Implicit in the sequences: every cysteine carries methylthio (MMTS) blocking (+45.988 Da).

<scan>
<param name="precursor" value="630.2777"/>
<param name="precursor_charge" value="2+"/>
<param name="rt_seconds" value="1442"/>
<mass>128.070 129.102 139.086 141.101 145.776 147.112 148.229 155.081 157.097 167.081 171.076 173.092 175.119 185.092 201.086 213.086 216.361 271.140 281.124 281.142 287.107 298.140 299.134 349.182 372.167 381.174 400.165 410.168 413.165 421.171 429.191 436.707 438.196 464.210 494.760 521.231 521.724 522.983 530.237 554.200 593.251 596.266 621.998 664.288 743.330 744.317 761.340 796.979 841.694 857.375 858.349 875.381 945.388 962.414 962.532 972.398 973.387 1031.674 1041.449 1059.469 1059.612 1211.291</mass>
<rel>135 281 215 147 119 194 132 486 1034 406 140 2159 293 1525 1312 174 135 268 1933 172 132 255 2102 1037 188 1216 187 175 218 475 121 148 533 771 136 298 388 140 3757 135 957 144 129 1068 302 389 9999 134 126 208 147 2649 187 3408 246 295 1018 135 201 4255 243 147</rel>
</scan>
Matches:
* AEPSNPAEDSSR [0.99]
Formula: C49H78N16O23 | Calculated monoisotopic mass: 1258.5426 Da | Precursor error: -1.4 ppm
Ions assigned:
761.34: y7+
1059.47: y10+
530.24: y10++
962.41: y9+
875.38: y8+
173.09: a2+
299.13: internal-PSN
281.12: internal-PSN-H2O
185.09: internal-PS
201.09: b2+
381.17: y7++
664.29: y6+
349.18: y3+
157.10: internal-PS-CO
593.25: y5+
464.21: y4+
438.20: y8++
167.08: internal-PS-H2O
744.32: y7-NH3+
521.72: y10-NH3++
743.33: y7-H2O+
521.23: y10-H2O++
175.12: y1+
298.14: b3+
413.17: internal-PAED
857.38: y8-H2O+
1041.45: y10-H2O+
372.17: y7-H2O++
945.39: y9-NH3+
858.35: y8-NH3+
596.27: b6+
429.19: y8-H2O++

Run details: The analysed material came from Marchantia polymorpha. Protein cleavage by trypsin. Instrument: Orbitrap Exploris 480 (fragmentation by HCD).